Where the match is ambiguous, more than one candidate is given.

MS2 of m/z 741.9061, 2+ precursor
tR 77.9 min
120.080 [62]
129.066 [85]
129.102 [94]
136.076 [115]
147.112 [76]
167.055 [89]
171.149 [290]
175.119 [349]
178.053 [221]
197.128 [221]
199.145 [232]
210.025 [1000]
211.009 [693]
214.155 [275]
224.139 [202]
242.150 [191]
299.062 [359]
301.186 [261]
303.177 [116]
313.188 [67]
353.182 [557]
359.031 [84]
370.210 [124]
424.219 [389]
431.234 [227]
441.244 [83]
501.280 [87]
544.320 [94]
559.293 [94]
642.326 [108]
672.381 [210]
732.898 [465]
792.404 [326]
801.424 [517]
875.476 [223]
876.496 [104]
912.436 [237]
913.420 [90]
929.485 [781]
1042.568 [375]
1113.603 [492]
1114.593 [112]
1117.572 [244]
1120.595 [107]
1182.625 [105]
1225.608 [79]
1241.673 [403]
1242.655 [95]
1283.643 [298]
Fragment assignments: 175.12 (y1); 303.18 (y2); 431.23 (y3); 544.32 (y4); 672.38 (y5); 801.42 (y6); 929.49 (y7); 1042.57 (y8); 1113.60 (y9); 1241.67 (y10); 242.15 (b2); 370.21 (b3); 441.24 (b4); 224.14 (b2-18); 353.18 (b3-17); 424.22 (b4-17); 214.16 (a2); 732.90 (prec-18(2+)); 313.19 (LQA internal)
Interpretation: QLQALQEQLQQR
Confidence: near certain
Runners-up: none in contention
Modified residues: none
Elemental formula: C62H107N21O21
Calculated mass: 1481.7950 Da
Precursor error: +1.8 ppm
Bonds covered: 10 of 11
Protein: FimV N-terminal domain-containing protein (PA3340, Q9HYQ5)
Protein positions: 298-309
Neutral mass: 1481.798 Da
Order not fixed by the main ion series: Q1-L2

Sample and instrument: This sample is of Pseudomonas aeruginosa PAO1 origin. The proteins were cleaved with trypsin. The peptides were measured on Q Exactive.